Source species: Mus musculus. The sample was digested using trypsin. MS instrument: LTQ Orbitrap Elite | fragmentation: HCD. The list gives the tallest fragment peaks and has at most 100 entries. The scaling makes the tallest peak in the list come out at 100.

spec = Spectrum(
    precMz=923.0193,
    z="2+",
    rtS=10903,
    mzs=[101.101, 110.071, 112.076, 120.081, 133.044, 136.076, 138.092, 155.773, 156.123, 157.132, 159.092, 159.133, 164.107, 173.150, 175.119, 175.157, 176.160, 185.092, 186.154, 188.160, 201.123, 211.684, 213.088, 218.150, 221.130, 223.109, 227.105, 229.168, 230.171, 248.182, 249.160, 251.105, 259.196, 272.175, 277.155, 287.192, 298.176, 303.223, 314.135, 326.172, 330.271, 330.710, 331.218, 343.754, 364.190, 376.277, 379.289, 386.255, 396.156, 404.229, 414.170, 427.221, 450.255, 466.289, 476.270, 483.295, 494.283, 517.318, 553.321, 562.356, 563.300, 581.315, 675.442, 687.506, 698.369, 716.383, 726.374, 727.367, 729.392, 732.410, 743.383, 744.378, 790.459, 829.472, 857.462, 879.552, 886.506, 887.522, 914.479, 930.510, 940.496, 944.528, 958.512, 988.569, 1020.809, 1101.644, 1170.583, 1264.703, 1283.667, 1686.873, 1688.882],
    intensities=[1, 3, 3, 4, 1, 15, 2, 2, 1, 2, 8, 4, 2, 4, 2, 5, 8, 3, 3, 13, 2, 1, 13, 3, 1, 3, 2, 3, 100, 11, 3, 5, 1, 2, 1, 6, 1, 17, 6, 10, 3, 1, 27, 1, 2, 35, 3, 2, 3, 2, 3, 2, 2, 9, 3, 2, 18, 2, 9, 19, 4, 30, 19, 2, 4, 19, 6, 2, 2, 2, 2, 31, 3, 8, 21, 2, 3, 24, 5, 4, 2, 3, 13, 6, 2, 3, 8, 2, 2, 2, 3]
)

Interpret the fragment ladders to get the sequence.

Precursor record: m/z 923.0193 | charge 2+ | neutral mass 1844.024 Da.

Reading from the C-terminal end, the y series starts at water plus a proton (19.018):
y1 376.277: +357.259 = K(+229.16)
y2 562.356: +186.079 = W
y3 675.442: +113.086 = L/I
y4 790.459: +115.017 = D
y5 887.522: +97.063 = P
y6 988.569: +101.047 = T
y7 1101.644: +113.075 = L/I
y8 1264.703: +163.059 = Y
From the last y ion up to MH+: 580.33 = residues not identified by this step

b series, read from the N-terminus, beginning at a proton (1.007):
b1 331.218: +330.211 = T with the terminal +229.16
b2 494.283: +163.065 = Y
b3 581.315: +87.032 = S
b4 744.378: +163.063 = Y
b5 857.462: +113.084 = L/I
b6 958.512: +101.050 = T
b8 1170.583: +212.071 = possibly D + P (order not shown)
b9 1283.667: +113.084 = L/I
The whole peptide (MH+ - H2O) lies 543.35 above the last b ion, matching possibly K(+229.16) + W (order not shown)

The peptide (tmt)-TYSYLTPDLWK(tmt) is the match, with a theoretical mass of 1844.013 Da. Telling L from I takes more than these masses.

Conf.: almost certain, 99%
Ions assigned:
* 136.076 = Y immonium
* 159.092 = W immonium
* 185.092 = internal-PD-CO
* 213.088 = internal-PD
* 223.109 = internal-YS-CO
* 230.171 = intact tag
* 249.160 = internal-YL-CO
* 251.105 = internal-YS
* 277.155 = internal-YL
* 303.223 = a1
* 314.135 = internal-TPD
* 326.172 = internal-PDL
* 331.218 = b1
* 364.190 = internal-SYL
* 376.277 = y1
* 396.156 = internal-YSY-H2O
* 414.170 = internal-YSY
* 427.221 = internal-LTPD
* 466.289 = a2
* 476.270 = b2-H2O
* 494.283 = b2
* 553.321 = a3
* 562.356 = y2
* 563.300 = b3-H2O
* 581.315 = b3
* 675.442 = y3
* 716.383 = a4
* 726.374 = b4-H2O
* 744.378 = b4
* 790.459 = y4
* 829.472 = a5
* 857.462 = b5
* 887.522 = y5
* 930.510 = a6
* 940.496 = b6-H2O
* 958.512 = b6
* 988.569 = y6
* 1101.644 = y7
* 1170.583 = b8
* 1264.703 = y8
* 1283.667 = b9